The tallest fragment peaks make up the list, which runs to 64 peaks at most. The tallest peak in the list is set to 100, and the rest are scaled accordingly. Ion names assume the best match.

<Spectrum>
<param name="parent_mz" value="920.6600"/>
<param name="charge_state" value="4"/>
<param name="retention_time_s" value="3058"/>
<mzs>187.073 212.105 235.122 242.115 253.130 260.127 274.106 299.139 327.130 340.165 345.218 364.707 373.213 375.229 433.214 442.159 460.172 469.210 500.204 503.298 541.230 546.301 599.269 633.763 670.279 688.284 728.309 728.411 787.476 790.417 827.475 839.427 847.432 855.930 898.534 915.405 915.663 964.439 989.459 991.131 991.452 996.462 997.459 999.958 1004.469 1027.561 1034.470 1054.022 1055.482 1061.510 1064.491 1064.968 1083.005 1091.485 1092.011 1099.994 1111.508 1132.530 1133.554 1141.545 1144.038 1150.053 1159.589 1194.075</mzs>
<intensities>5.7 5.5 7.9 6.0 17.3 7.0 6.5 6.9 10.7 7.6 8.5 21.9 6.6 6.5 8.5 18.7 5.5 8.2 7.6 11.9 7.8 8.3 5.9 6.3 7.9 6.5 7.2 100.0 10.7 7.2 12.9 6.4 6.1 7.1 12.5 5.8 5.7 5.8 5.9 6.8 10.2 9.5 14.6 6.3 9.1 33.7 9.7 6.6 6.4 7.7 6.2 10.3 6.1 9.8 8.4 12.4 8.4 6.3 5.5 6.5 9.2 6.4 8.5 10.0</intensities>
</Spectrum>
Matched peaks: 503.298 y5, 728.411 y7, 364.707 y7++, 827.475 y8, 1027.561 y10, 839.427 y15++, 187.073 b2, 274.106 b3, 460.172 b5, 688.284 b7, 327.130 b4-H2O, 442.159 b5-H2O, 541.230 b6-H2O, 670.279 b7-H2O, 340.165 internal PNQ, 469.210 internal EPNQ
ID: EGSADVEPNQESLVAEAC(cam)DTPEHWEAVPQSLAGR at M+1 (prob. 40%); else EGSADVEPN(deam)QESLVAEAC(cam)DTPEHWEAVPQSLAGR (prob. 30%); else EGSADVEPNQ(deam)ESLVAEAC(cam)DTPEHWEAVPQSLAGR (prob. 20%)

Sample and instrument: The sample under study is from Homo sapiens. Proteolysis was carried out with trypsin. Method used for fragmentation: HCD.